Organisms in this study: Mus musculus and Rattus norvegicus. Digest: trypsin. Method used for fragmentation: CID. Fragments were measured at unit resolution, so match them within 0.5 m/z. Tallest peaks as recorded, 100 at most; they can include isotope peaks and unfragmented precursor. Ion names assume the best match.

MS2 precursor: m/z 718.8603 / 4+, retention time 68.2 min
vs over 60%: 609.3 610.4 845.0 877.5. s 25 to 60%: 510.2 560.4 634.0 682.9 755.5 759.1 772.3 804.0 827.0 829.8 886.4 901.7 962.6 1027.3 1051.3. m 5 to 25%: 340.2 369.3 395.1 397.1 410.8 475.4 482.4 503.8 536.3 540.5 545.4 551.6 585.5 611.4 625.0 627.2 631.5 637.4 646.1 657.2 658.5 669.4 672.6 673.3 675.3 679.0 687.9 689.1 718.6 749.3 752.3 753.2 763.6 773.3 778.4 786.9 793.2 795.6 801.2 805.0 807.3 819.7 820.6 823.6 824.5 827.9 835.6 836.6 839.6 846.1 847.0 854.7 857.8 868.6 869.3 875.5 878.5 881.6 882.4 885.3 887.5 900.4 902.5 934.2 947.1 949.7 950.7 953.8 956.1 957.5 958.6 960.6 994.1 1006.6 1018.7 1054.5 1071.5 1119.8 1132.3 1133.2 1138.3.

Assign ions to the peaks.
b3 at 369.3, y3 at 395.1, b7^2 at 410.8, b8^2 at 475.4, b4 at 482.4, b9^2 at 503.8, y4 at 510.2, b10^2 at 560.4, y5 at 609.3, b5 at 610.4, b5 iso1 at 611.4, b11^2 at 634.0, b14^2 at 763.6, y6 at 772.3, y6 iso1 at 773.3, y14^2 at 804.0, b7 at 820.6, b15^2 at 845.0, y15^2 at 877.5, y7 at 886.4, y7 iso1 at 887.5, b16^2 at 901.7, y8 at 957.5, b17^2 at 958.6, y17^2 at 962.6, b18^2 at 994.1, b9 at 1006.6, b19^2 at 1051.3, y9 at 1071.5

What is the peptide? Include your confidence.
RVILQPLEGIM(+15.99)GSDYINANYVDGYR
Probability: 99%
Could also be: none